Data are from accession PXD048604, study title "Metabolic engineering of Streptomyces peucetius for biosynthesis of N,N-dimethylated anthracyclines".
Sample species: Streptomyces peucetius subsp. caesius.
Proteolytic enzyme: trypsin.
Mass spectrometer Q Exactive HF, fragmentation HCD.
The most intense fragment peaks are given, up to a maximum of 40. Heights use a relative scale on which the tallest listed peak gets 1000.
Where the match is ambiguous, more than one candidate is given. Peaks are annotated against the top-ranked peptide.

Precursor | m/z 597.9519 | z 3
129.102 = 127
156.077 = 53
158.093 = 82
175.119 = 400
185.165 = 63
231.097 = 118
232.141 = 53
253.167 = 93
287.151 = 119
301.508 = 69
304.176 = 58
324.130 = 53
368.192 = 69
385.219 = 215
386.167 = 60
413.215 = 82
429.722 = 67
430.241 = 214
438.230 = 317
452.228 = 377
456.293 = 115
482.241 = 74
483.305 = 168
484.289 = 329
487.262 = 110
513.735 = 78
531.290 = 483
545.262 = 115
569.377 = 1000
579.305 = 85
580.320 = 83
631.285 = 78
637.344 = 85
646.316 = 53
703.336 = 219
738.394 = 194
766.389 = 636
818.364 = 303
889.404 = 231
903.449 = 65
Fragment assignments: 158.093 [y1-NH3], 175.119 [y1], 287.151 [b2-NH3], 304.176 [b2], 324.130 [int GEH], 413.215 [y4-NH3], 430.241 [y4], 452.228 [b7++], 513.735 [y10++], 531.290 [y5], 545.262 [b9++], 580.320 [b4], 631.285 [b11++], 637.344 [b5], 646.316 [y6], 703.336 [y7], 738.394 [a6], 766.389 [b6], 818.364 [y8], 889.404 [y9], 903.449 [b7]
Peptide: FRIYGEHADGDTPSAR
Confidence: 99%
Alternative assignments: none in contention
PTMs: none
Molecular formula: C77H114N24O26
Explained intensity: 56%
Bonds covered: 11 of 15
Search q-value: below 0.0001
Taxon: Streptomyces peucetius
Neutral mass: 1790.834 Da